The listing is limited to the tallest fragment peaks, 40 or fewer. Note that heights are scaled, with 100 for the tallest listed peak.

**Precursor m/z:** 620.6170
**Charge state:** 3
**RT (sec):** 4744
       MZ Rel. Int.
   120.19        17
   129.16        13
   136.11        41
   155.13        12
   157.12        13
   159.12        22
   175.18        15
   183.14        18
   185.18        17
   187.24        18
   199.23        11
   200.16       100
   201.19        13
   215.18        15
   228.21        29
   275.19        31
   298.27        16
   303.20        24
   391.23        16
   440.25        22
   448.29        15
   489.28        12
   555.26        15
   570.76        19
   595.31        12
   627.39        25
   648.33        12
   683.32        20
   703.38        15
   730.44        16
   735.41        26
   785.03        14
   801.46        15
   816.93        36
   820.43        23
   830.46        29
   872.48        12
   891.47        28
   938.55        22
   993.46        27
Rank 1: NLYSELM(+15.99)YFQDHAGR - 99%
Elemental formula: C82H118N22O26S
Calculated mass: 1858.8308 Da
Precursor error: -0.9 ppm
Matched intensity: 59%
Protein's organism: Salmonella phage
Precursor neutral mass: 1858.829 Da
Fragment matches:
imm F	120.19
imm Y	136.11
y1-H2O	157.12
y1	175.18
a2	200.16
y2-NH3	215.18
b2	228.21
y3	303.20
b3	391.23
y4	440.25
y5	555.26
y9++	570.76
y10++	627.39
y6	683.32
b6-NH3	703.38
y12++	735.41
y13++	816.93
y7	830.46
y8	993.46

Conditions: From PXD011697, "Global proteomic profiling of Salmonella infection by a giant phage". Taxonomy: Salmonella phage SPN3US. The sample: material: cells; medium: M9CA medium with glucose. The proteins had been digested by trypsin. Acquired on Orbitrap Fusion Lumos. Fragment masses are of low resolution, good to about 0.5 m/z.